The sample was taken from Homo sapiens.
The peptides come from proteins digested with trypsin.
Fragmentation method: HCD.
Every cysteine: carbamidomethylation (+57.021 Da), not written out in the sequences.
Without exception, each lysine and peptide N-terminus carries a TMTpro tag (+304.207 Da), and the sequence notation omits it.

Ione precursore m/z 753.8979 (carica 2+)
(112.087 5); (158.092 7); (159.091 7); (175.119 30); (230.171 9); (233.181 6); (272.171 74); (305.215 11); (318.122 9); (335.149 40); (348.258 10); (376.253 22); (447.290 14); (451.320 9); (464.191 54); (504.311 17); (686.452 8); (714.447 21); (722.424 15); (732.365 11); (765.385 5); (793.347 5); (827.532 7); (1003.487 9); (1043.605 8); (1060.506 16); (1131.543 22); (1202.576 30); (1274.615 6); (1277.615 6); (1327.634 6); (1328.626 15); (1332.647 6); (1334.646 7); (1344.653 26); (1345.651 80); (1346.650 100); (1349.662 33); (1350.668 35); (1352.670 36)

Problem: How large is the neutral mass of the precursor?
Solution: Computed: 1505.781 Da. Method: (m/z − 1.00728) × 2.

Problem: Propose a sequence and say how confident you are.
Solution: AAGPLLTDECR - 99%

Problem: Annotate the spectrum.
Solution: 175.119 is y1+, 335.149 is y2+, 464.191 is y3+, 793.347 is y6+, 1003.487 is y8+, 1060.506 is y9+, 1131.543 is y10+, 376.253 is b1+, 447.290 is b2+, 504.311 is b3+, 714.447 is b5+, 827.532 is b6+, 1043.605 is b8+, 158.092 is y1-NH3+, 318.122 is y2-NH3+, 348.258 is a1+, 686.452 is a5+, 112.087 is Imm-R-NH3, 305.215 is tag ion

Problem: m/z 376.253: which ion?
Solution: The signal at m/z 376.253 is annotated b1+: the first residue (A), charge 1+.

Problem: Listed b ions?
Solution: b1, b2, b3, b5, b6 and b8.

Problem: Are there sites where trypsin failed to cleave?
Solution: The peptide contains none.

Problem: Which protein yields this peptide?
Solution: ADP-ribose glycohydrolase MACROD1 (MACROD1, Q9BQ69), residues 190 to 200.